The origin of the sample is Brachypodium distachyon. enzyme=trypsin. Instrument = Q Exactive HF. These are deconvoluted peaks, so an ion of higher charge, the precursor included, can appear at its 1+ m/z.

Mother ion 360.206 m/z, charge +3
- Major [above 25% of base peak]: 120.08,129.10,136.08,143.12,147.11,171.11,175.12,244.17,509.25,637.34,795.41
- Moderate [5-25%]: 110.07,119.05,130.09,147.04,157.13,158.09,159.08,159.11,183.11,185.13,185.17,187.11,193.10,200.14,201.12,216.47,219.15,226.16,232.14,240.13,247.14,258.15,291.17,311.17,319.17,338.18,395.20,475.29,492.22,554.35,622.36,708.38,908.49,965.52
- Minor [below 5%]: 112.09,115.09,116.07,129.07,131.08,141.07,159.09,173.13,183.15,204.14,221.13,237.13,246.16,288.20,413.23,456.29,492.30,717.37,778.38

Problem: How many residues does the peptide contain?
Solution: A total of 10 residues.

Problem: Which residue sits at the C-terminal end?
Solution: R = arginine.

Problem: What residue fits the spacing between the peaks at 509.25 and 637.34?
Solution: They sit 128.09 apart, and that matches lysine (K) (residue mass 128.09).

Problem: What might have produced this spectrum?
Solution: {"LGLSAKNYGR": "99%"}

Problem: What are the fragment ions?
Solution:
mz,ion
175.12,y1
232.14,y2
395.20,y3
509.25,y4
637.34,y5
319.17,y5++
708.38,y6
795.41,y7
908.49,y8
965.52,y9
171.11,b2
158.09,y1-NH3
492.22,y4-NH3
778.38,y7-NH3
143.12,a2
131.08,int(SA-CO)
141.07,int(SA-H2O)
159.08,int(SA)
173.13,int(LS-CO)
183.11,int(LS-H2O)
200.14,int(AK)
201.12,int(LS)
240.13,int(GLS-H2O)
258.15,int(GLS)
112.09,immonium R-NH3
136.08,immonium Y

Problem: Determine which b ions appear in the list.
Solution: b2.

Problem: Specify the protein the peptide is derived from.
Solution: Ribulose bisphosphate carboxylase large chain (rbcL, B3TN59), residues 178 to 187; it is shared, with other genes numbering 2.

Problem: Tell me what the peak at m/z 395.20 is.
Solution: m/z 395.20 is labelled y3, which refers to the last 3 residues (YGR), charge 1+.